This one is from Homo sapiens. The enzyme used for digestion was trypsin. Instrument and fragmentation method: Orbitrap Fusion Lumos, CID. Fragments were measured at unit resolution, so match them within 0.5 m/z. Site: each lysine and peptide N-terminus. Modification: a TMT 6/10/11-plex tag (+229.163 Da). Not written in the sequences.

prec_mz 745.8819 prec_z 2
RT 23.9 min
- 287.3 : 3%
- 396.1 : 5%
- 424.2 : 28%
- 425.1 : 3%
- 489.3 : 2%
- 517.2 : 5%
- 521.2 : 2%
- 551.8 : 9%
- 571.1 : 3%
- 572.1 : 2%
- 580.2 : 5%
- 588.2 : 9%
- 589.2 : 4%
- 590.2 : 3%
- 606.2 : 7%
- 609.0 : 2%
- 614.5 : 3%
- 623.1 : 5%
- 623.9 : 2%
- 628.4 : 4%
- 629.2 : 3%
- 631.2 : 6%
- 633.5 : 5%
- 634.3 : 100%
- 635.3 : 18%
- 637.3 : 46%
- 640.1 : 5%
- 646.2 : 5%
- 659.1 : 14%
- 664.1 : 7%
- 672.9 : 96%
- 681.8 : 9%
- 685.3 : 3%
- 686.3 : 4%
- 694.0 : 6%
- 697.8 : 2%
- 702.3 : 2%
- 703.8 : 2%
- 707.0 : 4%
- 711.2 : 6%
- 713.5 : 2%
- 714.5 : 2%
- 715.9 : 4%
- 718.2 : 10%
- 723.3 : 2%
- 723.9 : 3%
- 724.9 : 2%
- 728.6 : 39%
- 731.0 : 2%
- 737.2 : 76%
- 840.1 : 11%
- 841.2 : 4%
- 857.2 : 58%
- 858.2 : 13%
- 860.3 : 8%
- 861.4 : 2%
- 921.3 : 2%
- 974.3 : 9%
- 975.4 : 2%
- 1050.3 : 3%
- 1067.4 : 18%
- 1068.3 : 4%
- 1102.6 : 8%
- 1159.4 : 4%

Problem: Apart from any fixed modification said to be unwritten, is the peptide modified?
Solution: No, none.

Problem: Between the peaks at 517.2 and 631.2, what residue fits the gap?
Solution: The gap is 114.0, which matches asparagine (N), residue mass 114.0.

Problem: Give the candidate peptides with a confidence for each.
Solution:
1. GHPLPENQGNAQ: 99%

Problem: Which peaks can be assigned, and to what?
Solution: 634.3 b4 | 672.9 b11²⁺ | 737.2 prec-H2O²⁺ | 857.2 y8 | 637.3 b10²⁺ | 424.2 b2 | 1067.4 y10 | 635.3 b4 M+1 | 858.2 y8 M+1 | 551.8 b8²⁺ | 974.3 b7 | 860.3 b6 | 1102.6 b8 | 631.2 y6 | 396.1 a2 | 517.2 y5 | 1068.3 y10 M+1 | 1159.4 b9 | 1050.3 y10-NH3 | 425.1 b2 M+1 | 975.4 b7 M+1 | 861.4 b6 M+1 | 521.2 b3

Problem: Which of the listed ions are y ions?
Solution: y5, y6, y8 and y10.